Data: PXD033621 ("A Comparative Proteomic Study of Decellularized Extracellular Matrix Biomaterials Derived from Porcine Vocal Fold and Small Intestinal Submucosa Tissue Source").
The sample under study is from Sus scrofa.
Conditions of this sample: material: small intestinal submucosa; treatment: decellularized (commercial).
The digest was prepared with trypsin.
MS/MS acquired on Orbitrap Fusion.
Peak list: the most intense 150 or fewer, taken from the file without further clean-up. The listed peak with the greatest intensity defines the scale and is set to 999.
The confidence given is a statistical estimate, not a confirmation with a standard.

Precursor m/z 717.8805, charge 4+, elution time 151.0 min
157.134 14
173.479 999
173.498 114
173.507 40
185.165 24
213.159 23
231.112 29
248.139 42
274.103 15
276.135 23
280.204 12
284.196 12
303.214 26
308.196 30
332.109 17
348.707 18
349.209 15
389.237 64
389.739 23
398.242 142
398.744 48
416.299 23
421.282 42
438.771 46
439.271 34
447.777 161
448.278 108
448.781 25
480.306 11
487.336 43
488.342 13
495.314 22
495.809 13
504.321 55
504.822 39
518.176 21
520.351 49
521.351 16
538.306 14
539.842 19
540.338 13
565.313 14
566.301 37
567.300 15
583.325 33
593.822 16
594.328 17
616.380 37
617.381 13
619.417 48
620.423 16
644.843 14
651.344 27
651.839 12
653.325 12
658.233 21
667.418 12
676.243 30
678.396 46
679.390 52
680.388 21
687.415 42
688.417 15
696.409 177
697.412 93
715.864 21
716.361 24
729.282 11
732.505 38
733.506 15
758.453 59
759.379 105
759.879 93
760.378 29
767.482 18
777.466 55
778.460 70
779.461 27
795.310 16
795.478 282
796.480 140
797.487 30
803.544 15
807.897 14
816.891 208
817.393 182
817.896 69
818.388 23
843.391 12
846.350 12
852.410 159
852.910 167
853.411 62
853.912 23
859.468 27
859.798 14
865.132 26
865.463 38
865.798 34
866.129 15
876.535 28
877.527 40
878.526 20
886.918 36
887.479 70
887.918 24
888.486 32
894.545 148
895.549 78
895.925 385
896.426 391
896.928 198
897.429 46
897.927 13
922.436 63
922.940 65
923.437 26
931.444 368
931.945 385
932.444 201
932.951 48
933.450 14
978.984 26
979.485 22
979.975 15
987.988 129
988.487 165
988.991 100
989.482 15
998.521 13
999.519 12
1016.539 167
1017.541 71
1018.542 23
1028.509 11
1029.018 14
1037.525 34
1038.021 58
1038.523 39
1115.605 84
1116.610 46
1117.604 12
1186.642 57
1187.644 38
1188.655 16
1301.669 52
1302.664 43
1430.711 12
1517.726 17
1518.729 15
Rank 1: QFPPILVVLASADSEDAVEEAAEALRK
Conf.: very strong
Lower-ranked matches: none in contention
Monoisotopic mass: 2867.4917 Da; Precursor mass error: +0.4 ppm; Share of listed intensity explained: 71%; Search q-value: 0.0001; Observed mass: 2867.493 Da
Ions assigned:
896.426,y17++ isotope
931.945,y18++ isotope
895.925,y17++
931.444,y18++
795.478,b7+
816.891,y15++
932.444,y18++ 2nd isotope
896.928,y17++ 2nd isotope
817.393,y15++ isotope
696.409,b6+
852.910,y16++ isotope
1016.539,y9+
988.487,y19++ isotope
852.410,y16++
894.545,b8+
796.480,b7+ isotope
987.988,y19++
759.379,y14++
988.991,y19++ 2nd isotope
759.879,y14++ isotope
697.412,b6+ isotope
1115.605,y10+
895.549,b8+ isotope
1017.541,y9+ isotope
817.896,y15++ 2nd isotope
922.940,y18-H2O++ isotope
922.436,y18-H2O++
853.411,y16++ 2nd isotope
758.453,y7+
1038.021,y20++ isotope
1186.642,y11+
777.466,b7-H2O+
1301.669,y12+
679.390,b6-NH3+
520.351,internal PPILV
932.951,y18++ 3rd isotope
619.417,internal PPILVV
897.429,y17++ 3rd isotope
678.396,b6-H2O+
1116.610,y10+ isotope
487.336,y4+
1302.664,y12+ isotope
248.139,a2+
687.415,y6+
421.282,internal PPIL
877.527,b8-NH3+
1038.523,y20++ 2nd isotope
1187.644,y11+ isotope
865.463,y25+++ isotope
566.301,b5-NH3+
616.380,y5+
886.918,y17-H2O++
1037.525,y20++
865.798,y25+++ 2nd isotope
583.325,b5+
797.487,b7+ 2nd isotope
308.196,internal PPI
760.378,y14++ 2nd isotope
876.535,b8-H2O+
651.344,y12++
865.132,y25+++
978.984,y19-H2O++
303.214,y2+
923.437,y18-H2O++ 2nd isotope
185.165,internal LV-CO
716.361,y13++ isotope
213.159,internal LV
276.135,b2+
853.912,y16++ 3rd isotope
1018.542,y9+ 2nd isotope
416.299,y3+
979.485,y19-H2O++ isotope
680.388,b6-NH3+ isotope
715.864,y13++
878.526,b8-NH3+ isotope
767.482,a7+
594.328,y11++ isotope
332.109,internal DSE
620.423,internal PPILVV isotope
593.822,y11++
1188.655,y11+ 2nd isotope
521.351,internal PPILV isotope
866.129,y25+++ 3rd isotope
274.103,internal SAD
567.300,b5-NH3+ isotope
688.417,y6+ isotope
1029.018,y20-H2O++ isotope
565.313,b5-H2O+
617.381,y5+ isotope
998.521,y9-H2O+
488.342,y4+ isotope
999.519,y9-H2O+ isotope
284.196,internal VLA
1430.711,y13+
1117.604,y10+ 2nd isotope
1028.509,y20-H2O++